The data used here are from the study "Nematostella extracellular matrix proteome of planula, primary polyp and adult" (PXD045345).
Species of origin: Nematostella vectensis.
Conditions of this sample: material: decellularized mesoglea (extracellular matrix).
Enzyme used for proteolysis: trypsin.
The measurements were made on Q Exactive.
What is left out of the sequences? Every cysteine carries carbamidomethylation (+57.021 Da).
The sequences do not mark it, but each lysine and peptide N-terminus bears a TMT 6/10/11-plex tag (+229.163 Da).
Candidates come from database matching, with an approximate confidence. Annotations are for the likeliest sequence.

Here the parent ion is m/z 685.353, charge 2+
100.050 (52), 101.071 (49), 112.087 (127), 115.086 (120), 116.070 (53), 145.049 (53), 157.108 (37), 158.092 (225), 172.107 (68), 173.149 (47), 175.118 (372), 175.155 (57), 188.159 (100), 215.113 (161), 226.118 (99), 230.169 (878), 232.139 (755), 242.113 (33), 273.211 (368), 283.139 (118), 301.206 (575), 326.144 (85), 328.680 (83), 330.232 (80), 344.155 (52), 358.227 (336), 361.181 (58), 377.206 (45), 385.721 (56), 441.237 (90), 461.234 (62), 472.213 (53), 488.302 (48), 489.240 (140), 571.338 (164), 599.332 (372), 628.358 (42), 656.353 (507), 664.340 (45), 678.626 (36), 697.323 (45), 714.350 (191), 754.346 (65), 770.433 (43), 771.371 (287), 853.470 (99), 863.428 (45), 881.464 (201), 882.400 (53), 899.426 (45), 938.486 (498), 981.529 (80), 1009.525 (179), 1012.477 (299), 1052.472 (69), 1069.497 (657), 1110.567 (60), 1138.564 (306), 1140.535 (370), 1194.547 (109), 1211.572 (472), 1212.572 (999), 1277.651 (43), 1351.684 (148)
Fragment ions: 175.118 [y1], 232.139 [y2], 361.181 [y3], 489.240 [y5], 714.350 [y7], 771.371 [y8], 899.426 [y9], 1012.477 [y10], 1069.497 [y11], 301.206 [b1], 358.227 [b2], 599.332 [b4], 656.353 [b5], 881.464 [b7], 938.486 [b8], 1009.525 [b9], 1138.564 [b10], 157.108 [y1-H2O], 158.092 [y1-NH3], 215.113 [y2-NH3], 344.155 [y3-NH3], 472.213 [y5-NH3], 697.323 [y7-NH3], 754.346 [y8-NH3], 882.400 [y9-NH3], 1052.472 [y11-NH3], 273.211 [a1], 330.232 [a2], 571.338 [a4], 628.358 [a5], 853.470 [a7], 981.529 [a9], 1110.567 [a10], 226.118 [internal-PQ], 242.113 [internal-P(ox)Q], 283.139 [internal-QGP], 101.071 [imm. Q], 112.087 [imm. R-NH3], 230.169 [cleaved tag]
Top hit: AGP(ox)QGPQGAEGR
Confidence: very likely, 90%
Formula: C53[13C]4H93N18[15N]O20 | Monoisotopic mass: 1368.6949 Da | Cleavages seen: 10 of 11 | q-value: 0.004 | Species: Nematostella vectensis | Precursor neutral mass: 1368.691 Da | Stretches of unproven order: P6-Q7